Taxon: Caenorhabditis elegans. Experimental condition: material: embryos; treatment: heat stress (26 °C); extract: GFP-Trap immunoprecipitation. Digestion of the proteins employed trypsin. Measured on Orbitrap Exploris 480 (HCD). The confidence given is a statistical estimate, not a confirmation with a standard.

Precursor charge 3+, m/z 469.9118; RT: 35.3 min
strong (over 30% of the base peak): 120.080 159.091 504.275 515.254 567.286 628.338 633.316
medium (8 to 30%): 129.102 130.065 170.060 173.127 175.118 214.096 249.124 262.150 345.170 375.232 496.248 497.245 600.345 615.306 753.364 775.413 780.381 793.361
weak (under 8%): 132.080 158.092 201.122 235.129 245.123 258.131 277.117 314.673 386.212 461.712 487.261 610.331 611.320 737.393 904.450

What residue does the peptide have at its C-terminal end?
R, arginine.

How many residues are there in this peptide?
11 residues.

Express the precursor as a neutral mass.
Applying (m/z − 1.00728) × 3 yields 1406.714 Da.

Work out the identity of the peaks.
{"y1 +R": 175.118, "y2 +S": 262.150, "y3 +L": 375.232, "y4 +E": 504.275, "y5 +E": 633.316, "y6 +F": 780.381, "b4": 515.254, "b4 2+": 258.131, "b5 +L": 628.338, "b5 2+": 314.673, "b6 +F": 775.413, "b7 +E": 904.450, "y1-NH3": 158.092, "y2-NH3": 245.123, "y5-H2O": 615.306, "b4-H2O": 497.245, "b4-H2O 2+": 249.124, "b5-H2O": 610.331, "a4": 487.261, "a5": 600.345, "internal LS-CO": 173.127, "internal LS": 201.122, "internal FE": 277.117, "internal RTQ": 386.212, "immonium F": 120.080}

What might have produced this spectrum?
ERTQLFEELSR
Reliability: 0.99
Alternative assignments: none close

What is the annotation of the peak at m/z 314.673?
It is b5 2+ at m/z 314.673: the first 5 residues (ERTQL), charge 2+.

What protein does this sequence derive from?
Structural maintenance of chromosomes protein 1 (him-1, O01789), residues 162 to 172.

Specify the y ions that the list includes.
y1, y2, y3, y4, y5 and y6.